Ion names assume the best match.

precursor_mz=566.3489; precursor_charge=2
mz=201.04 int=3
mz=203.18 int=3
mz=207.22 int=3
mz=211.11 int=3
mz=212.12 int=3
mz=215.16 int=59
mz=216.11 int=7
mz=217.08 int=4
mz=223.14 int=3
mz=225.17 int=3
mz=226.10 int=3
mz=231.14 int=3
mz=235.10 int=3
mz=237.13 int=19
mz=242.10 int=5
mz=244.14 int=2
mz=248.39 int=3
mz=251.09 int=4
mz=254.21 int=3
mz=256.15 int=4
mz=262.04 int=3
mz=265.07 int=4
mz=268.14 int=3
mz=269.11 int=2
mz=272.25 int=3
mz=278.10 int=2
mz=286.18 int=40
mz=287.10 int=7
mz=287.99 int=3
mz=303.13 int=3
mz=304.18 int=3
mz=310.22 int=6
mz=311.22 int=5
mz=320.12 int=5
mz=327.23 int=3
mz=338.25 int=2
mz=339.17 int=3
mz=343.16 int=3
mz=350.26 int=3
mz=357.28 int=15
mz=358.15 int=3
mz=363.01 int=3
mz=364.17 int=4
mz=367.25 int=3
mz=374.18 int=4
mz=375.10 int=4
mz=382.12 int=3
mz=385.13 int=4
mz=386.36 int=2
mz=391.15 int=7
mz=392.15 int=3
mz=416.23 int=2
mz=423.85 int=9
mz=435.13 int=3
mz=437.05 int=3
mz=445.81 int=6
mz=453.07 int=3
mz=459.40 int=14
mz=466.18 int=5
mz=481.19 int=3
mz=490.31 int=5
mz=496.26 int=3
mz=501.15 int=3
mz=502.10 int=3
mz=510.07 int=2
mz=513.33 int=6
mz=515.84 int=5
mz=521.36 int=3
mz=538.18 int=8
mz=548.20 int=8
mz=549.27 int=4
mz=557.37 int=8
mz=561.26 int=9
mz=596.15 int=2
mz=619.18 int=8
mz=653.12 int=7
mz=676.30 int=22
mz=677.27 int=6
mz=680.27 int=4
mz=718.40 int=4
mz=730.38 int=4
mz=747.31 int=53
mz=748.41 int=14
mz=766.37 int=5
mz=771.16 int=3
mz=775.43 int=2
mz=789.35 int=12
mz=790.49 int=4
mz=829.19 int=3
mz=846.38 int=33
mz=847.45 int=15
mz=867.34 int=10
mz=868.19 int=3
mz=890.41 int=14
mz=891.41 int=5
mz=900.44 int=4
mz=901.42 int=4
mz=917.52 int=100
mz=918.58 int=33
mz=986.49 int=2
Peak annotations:
* 357.28 = y3 +PIK
* 513.33 = y4 +R
* 676.30 = y5 +Y
* 747.31 = y6 +A
* 846.38 = y7 +V
* 423.85 = y7^2
* 917.52 = y8 +A
* 459.40 = y8^2
* 215.16 = b2 +TI
* 286.18 = b3 +A
* 385.13 = b4 +V
* 619.18 = b6 +AY
* 775.43 = b7 +R
* 268.14 = b3-H2O
* 367.25 = b4-H2O
* 358.15 = y3+i
* 677.27 = y5+i
* 748.41 = y6+i
* 847.45 = y7+i
* 918.58 = y8+i
Peptide matches:
- TIAVAYRPIK 0.99
Modified residues: none
Error: +1.8 ppm
Matched intensity: 56%
Source protein: Calcium-transporting ATPase (yloB, O34431)
Measured neutral mass: 1130.683 Da

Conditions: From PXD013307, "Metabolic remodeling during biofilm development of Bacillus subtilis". Sample organism: Bacillus subtilis subsp. subtilis NCIB 3610 = ATCC 6051 = DSM 10. The sample: strain: NCIB 3610; material: pellicle biofilm cells; time: 32 h. Proteins were subjected to digestion with trypsin. Fragmentation was done with HCD. Fragment m/z values are accurate only to about 0.5.